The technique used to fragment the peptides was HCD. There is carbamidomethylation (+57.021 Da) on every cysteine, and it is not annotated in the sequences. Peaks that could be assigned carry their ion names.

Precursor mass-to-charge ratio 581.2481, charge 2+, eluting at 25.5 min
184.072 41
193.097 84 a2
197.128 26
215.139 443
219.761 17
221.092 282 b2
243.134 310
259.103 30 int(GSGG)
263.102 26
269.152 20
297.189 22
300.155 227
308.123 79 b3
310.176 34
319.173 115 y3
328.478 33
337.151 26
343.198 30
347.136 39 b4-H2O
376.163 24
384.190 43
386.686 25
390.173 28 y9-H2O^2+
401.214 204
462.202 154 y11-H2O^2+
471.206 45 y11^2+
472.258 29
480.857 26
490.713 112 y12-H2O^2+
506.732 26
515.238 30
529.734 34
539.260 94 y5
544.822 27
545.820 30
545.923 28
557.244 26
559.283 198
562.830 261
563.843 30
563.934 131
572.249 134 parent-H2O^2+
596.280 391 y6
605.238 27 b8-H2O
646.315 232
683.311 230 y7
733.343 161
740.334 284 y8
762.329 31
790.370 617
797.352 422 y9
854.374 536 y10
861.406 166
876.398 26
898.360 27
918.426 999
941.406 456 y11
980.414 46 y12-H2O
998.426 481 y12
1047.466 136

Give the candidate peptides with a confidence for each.
YGSGGGSGGYGSR
Estimated confidence: very high, 99%
Likely co-fragmented peptide: LEGAGSSSAPER, charge 2, m/z 580.78; its peaks: b2 243.134, b3 300.155, y3 401.214, y5 559.283, y6 646.315, y7 733.343, y8 790.370, y9 861.406, y10 918.426, y11 1047.466